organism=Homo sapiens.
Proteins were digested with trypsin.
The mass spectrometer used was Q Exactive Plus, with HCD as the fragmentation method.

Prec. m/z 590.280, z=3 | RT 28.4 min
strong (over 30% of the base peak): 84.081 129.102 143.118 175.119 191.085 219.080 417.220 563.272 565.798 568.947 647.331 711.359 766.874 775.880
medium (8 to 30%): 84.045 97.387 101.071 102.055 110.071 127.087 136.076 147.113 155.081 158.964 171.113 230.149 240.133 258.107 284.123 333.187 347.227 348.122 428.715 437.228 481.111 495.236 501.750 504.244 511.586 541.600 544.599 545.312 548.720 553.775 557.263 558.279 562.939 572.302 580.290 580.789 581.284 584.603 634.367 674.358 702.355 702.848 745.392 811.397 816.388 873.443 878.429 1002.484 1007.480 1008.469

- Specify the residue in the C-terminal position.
  Arginine (R)

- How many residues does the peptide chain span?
  It has 15 residues.

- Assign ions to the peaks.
  175.119  y1
417.220  y4
545.312  y5
674.358  y6
745.392  y7
873.443  y8
437.228  y8++
1002.484  y9
501.750  y9++
565.798  y10++
647.331  y11++
711.359  y12++
775.880  y13++
811.397  y14++
219.080  b2
348.122  b3
428.715  y8-NH3++
702.355  y12-H2O++
702.848  y12-NH3++
766.874  y13-H2O++
155.081  b2-CH4SO
284.123  b3-CH4SO
191.085  a2
568.947  precursor-CH4SO+++
584.603  precursor-NH3+++
258.107  internal EQ
84.045  Imm-E-H2O
84.081  Imm-K-NH3
101.071  Imm-Q
102.055  Imm-E
136.076  Imm-Y

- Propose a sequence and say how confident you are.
  M[Oxidation]AEQYKEQAEKGNAR (0.99)

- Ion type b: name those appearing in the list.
  b2 and b3.

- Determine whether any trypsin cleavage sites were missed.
  The peptide has 2, after K6 and K11.